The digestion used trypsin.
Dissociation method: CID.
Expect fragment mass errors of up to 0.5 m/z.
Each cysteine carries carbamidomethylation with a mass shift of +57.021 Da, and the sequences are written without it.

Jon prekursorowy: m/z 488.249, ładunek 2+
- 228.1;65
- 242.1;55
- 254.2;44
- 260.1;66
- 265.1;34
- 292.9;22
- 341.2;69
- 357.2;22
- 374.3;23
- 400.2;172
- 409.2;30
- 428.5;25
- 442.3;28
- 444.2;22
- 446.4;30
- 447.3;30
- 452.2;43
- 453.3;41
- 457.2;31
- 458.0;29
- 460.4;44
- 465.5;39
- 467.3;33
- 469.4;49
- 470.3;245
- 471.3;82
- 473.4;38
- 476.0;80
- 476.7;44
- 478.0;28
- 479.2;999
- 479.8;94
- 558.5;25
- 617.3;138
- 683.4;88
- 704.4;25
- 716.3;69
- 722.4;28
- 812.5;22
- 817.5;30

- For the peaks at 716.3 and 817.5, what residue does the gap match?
  Observed difference: 101.2. Matching residue: threonine (T). Residue mass: 101.0.

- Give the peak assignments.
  {"y2": 254.2, "y5": 617.3, "y6": 716.3, "y7": 817.5, "y7(2+)": 409.2, "b3": 260.1, "b7": 722.4, "y7-H2O(2+)": 400.2, "b3-H2O": 242.1, "b4-H2O": 341.2, "b5-H2O": 442.3, "precursor-H2O(2+)": 479.2}

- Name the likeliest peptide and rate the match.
  - TGTVTM[Oxidation]DVK[Label:13C(6)15N(2)] 99%

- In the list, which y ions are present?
  y2, y5, y6 and y7.

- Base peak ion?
  m/z 479.2 is assigned as precursor-H2O(2+), that is, the whole peptide after loss of water.